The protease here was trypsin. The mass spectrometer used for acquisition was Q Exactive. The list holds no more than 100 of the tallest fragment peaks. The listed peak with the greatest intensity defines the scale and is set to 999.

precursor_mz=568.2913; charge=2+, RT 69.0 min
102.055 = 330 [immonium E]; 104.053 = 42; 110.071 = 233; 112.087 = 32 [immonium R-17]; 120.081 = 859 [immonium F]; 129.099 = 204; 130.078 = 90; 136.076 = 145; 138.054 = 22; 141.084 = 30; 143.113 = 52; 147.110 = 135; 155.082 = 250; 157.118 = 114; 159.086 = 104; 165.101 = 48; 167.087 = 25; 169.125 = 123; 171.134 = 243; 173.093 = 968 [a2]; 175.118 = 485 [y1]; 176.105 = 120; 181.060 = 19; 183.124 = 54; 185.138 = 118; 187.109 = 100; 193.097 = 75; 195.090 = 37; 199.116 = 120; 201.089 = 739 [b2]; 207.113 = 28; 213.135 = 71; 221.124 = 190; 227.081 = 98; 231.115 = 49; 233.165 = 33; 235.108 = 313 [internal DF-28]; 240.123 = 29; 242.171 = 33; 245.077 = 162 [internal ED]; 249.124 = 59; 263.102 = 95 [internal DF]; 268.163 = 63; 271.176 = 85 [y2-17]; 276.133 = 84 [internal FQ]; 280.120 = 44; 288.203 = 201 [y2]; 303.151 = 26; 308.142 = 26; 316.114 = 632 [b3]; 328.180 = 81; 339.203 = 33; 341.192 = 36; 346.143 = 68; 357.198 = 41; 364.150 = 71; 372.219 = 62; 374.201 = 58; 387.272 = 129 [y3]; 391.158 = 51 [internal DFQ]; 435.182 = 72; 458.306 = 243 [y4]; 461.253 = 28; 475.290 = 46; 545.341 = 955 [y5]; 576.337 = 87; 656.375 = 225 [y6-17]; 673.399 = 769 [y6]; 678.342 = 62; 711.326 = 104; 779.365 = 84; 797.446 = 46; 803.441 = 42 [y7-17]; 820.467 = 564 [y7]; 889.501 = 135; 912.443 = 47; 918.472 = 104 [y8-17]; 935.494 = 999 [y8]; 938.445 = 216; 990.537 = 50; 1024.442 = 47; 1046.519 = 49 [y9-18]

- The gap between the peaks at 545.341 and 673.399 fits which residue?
  The difference is 128.058, which corresponds to glutamine (Q), residue mass 128.059.

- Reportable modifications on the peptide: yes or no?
  No, none.

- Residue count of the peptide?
  Length: 10 residues.

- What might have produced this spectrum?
  1. AEDFQSAVLR (prob. 0.99)

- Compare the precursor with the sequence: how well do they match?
  Theoretical m/z = 568.2907, thus error = +1.0 ppm.

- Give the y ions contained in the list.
  y1, y2, y3, y4, y5, y6, y7 and y8.